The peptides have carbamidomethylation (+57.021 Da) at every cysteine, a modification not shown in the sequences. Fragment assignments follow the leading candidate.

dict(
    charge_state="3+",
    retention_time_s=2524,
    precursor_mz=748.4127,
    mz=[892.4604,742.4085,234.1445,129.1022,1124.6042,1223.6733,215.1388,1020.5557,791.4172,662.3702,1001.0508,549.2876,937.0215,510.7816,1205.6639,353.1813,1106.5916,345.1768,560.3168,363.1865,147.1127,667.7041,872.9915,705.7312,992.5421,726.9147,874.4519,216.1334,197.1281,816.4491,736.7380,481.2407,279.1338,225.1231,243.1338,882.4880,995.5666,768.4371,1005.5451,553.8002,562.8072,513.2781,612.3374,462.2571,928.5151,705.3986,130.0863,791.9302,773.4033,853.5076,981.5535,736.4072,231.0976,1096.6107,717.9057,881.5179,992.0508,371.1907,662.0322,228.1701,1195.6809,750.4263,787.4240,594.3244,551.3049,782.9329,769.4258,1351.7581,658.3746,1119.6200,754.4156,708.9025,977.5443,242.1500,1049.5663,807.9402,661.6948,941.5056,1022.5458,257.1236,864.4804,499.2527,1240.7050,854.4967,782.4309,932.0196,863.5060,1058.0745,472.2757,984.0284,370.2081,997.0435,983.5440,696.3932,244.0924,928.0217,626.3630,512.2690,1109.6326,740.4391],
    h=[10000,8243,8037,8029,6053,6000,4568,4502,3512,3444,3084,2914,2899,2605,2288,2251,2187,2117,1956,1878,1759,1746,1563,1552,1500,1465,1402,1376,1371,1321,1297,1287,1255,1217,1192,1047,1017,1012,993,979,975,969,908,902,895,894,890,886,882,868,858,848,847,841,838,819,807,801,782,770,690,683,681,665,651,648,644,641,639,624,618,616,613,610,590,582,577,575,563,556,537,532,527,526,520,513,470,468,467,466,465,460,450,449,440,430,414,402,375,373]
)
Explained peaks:
* 147.1127 = y1 +K
* 234.1445 = y2 +S
* 363.1865 = y3 +E
* 462.2571 = y4 +V
* 549.2876 = y5 +S
* 662.3702 = y6 +I
* 791.4172 = y7 +E
* 892.4604 = y8 +T
* 1020.5557 = y9 +K
* 510.7816 = y9 2+
* 1119.6200 = y10 +V
* 560.3168 = y10 2+
* 816.4491 = y14 2+
* 872.9915 = y15 2+ +I
* 937.0215 = y16 2+ +Q
* 1001.0508 = y17 2+ +Q
* 667.7041 = y17 3+
* 705.3986 = y18 3+ +L
* 243.1338 = b2 +EL
* 371.1907 = b3 +Q
* 499.2527 = b4 +Q
* 612.3374 = b5 +I
* 768.4371 = b6 +R
* 881.5179 = b7 +I
* 995.5666 = b8 +N
* 1124.6042 = b9 +E
* 562.8072 = b9 2+
* 1223.6733 = b10 +V
* 1351.7581 = b11 +K
* 726.9147 = b12 2+ +T
* 1005.5451 = b17 2+
* 129.1022 = y1-H2O
* 130.0863 = y1-NH3
* 216.1334 = y2-H2O
* 345.1768 = y3-H2O
* 773.4033 = y7-H2O
* 874.4519 = y8-H2O
* 551.3049 = y10-H2O 2+
* 807.9402 = y14-NH3 2+
* 928.0217 = y16-H2O 2+
* 928.5151 = y16-NH3 2+
* 992.0508 = y17-H2O 2+
* 992.5421 = y17-NH3 2+
* 225.1231 = b2-H2O
* 353.1813 = b3-H2O
* 481.2407 = b4-H2O
* 594.3244 = b5-H2O
* 750.4263 = b6-H2O
* 863.5060 = b7-H2O
* 977.5443 = b8-H2O
* 1106.5916 = b9-H2O
* 553.8002 = b9-H2O 2+
* 1205.6639 = b10-H2O
* 717.9057 = b12-H2O 2+
* 782.4309 = b13-H2O 2+
* 882.4880 = b15-H2O 2+
* 932.0196 = b16-H2O 2+
* 215.1388 = a2
* 740.4391 = a6
* 1096.6107 = a9
* 1195.6809 = a10
* 742.4085 = parent-H2O 3+
* 228.1701 = internal VK
* 231.0976 = internal TE
* 242.1500 = internal LQ
* 244.0924 = internal NE
* 257.1236 = internal QQ
* 370.2081 = internal LQQ
* 472.2757 = internal KTEI
* 513.2781 = internal RINE
* 705.7312 = y18 3+ isotope
* 782.9329 = b13-H2O 2+ isotope
Candidates, best first:
- ELQQIRINEVKTEISVESK, probability 99%
PTMs: none
Elemental formula: C96H167N27O34
Calculated monoisotopic mass: 2242.2169 Da
Cleavages seen: 18 of 18
Source protein: Twinfilin-2 (TWF2, Q6IBS0)
Protein's organism: Homo sapiens
Observed mass: 2242.216 Da

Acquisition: Sample from Homo sapiens. The digest was prepared with trypsin. The data were collected using HCD fragmentation.